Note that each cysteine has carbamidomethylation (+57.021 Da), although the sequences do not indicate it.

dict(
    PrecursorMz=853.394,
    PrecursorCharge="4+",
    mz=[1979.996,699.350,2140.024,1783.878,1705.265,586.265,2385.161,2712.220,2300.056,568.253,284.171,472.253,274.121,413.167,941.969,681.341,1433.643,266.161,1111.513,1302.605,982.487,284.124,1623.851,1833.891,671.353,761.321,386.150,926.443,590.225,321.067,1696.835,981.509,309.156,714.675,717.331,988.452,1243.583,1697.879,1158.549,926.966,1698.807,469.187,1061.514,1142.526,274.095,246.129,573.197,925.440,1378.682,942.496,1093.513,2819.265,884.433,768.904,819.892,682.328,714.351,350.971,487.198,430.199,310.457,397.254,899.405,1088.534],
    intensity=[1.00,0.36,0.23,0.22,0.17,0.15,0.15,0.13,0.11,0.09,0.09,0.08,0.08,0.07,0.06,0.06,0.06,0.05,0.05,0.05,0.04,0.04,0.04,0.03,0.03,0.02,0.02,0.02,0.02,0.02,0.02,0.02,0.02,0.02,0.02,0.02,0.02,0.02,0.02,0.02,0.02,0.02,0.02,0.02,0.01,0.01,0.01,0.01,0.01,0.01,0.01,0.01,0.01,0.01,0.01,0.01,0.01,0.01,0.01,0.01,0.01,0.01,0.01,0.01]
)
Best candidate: CPQTVIPEGECCPVCSATEQREPTNLLHK (firm)
Modified residues: only the fixed ones
Monoisotopic mass: 3409.5523 Da
Species: Homo sapiens
Fragment ions:
m/z 284.171: y2
m/z 397.254: y3
m/z 768.904: y13++
m/z 1623.851: y14
m/z 1783.878: y15
m/z 941.969: y16++
m/z 1979.996: y17
m/z 2140.024: y18
m/z 2300.056: y19
m/z 2712.220: y23
m/z 386.150: b3
m/z 487.198: b4
m/z 586.265: b5
m/z 699.350: b6
m/z 925.440: b8
m/z 1111.513: b10
m/z 266.161: y2-H2O
m/z 1061.514: y18-H2O++
m/z 469.187: b4-H2O
m/z 568.253: b5-H2O
m/z 681.341: b6-H2O
m/z 682.328: b6-NH3
m/z 671.353: a6
m/z 284.124: PEG internal
m/z 321.067: CC internal
m/z 413.167: PEGE internal
m/z 573.197: PEGEC internal

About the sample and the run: This one is from Homo sapiens. CSF 50 ul, RapigestSF denaturation, DTT reduction, IAM alkylation, overnight trypsin digestion, desalting; nanoLC (EASY-nLC 1000) Q Exactive Plus, 120 min gradient, DDA HCD. Recorded for this sample: material: cerebrospinal fluid. Enzyme: trypsin. Where isotope peaks gave a fragment's charge, it was converted to its singly charged m/z.